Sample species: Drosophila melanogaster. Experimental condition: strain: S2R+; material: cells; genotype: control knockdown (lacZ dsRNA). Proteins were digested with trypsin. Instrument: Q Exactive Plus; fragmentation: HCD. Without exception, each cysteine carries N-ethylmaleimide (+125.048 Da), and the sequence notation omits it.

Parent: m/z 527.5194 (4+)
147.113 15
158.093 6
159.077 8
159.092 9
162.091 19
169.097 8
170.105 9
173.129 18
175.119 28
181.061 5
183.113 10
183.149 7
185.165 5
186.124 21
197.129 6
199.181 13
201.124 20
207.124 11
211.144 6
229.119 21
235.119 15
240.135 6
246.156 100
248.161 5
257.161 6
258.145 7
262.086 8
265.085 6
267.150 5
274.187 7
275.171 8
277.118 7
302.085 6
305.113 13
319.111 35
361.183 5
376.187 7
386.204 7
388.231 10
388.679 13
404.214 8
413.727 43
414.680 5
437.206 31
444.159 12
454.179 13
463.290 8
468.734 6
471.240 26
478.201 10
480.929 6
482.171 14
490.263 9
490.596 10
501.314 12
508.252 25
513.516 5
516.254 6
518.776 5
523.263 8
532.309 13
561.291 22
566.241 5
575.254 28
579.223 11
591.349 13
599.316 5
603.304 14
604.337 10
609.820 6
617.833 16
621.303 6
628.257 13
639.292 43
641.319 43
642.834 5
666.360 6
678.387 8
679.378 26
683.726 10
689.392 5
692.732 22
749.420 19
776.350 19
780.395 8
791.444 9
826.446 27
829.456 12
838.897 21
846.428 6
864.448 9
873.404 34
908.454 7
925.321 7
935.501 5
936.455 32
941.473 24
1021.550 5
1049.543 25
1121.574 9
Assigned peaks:
158.093 y(1)-NH3+
169.097 b(2)-NH3+
175.119 y(1)+
186.124 b(2)+
246.156 y(2)+
361.183 y(3)+
388.679 y(6)++
437.206 y(7)++
490.263 b(12)+++
490.596 b(12)+++ 13C
508.252 y(4)+
523.263 prec-NH3++++
561.291 b(9)++
603.304 y(14)+++
617.833 b(10)++
621.303 b(15)+++
628.257 internal PHMFD
639.292 y(5)+
641.319 y(15)+++
666.360 b(11)++
776.350 y(6)+
873.404 y(7)+
1121.574 b(9)+
Proposed peptides:
#1 GKNYRPLYEIPHMFDAR (very strong)
Mass error: +0.7 ppm; Explained intensity: 35%; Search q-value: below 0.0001; Protein: Staphylococcal nuclease domain-containing protein 1 (Tudor-SN, Q9W0S7); Location: 402-418; Species: Drosophila melanogaster; Neutral mass: 2106.048 Da; Stretches of unproven order: G1-K2, Y4-E9